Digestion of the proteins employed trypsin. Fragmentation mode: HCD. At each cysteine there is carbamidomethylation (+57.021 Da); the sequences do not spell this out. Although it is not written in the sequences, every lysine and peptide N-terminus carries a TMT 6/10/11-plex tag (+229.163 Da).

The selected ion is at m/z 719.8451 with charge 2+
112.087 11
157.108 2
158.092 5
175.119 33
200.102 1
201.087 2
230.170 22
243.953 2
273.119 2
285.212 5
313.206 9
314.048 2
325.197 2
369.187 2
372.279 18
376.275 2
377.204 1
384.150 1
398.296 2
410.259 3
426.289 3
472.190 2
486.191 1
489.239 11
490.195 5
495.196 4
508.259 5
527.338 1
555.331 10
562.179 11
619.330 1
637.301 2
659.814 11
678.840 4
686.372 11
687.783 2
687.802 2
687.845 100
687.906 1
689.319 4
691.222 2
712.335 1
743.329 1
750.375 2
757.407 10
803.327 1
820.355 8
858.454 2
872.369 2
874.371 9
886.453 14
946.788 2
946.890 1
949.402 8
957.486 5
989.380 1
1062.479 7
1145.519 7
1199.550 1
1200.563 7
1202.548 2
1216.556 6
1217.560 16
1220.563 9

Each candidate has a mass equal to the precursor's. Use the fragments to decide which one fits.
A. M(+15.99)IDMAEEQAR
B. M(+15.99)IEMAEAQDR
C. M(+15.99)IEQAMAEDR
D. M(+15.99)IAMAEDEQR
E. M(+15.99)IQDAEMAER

M(+15.99)IEMAEAQDR (B).

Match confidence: confident, 99%
Explained peaks: 112.087 is imm R-NH3; 157.108 is y1-H2O; 158.092 is y1-NH3; 175.119 is y1; 230.170 is whole tag; 273.119 is y2-NH3; 377.204 is b1; 426.289 is b2-CH4SO; 489.239 is y4; 555.331 is b3-CH4SO; 619.330 is b3; 686.372 is b4-CH4SO; 687.845 is precursor-CH4SO^2; 689.319 is y6; 750.375 is b4; 757.407 is b5-CH4SO; 803.327 is y7-NH3; 820.355 is y7; 886.453 is b6-CH4SO; 949.402 is y8; 957.486 is b7-CH4SO; 1062.479 is y9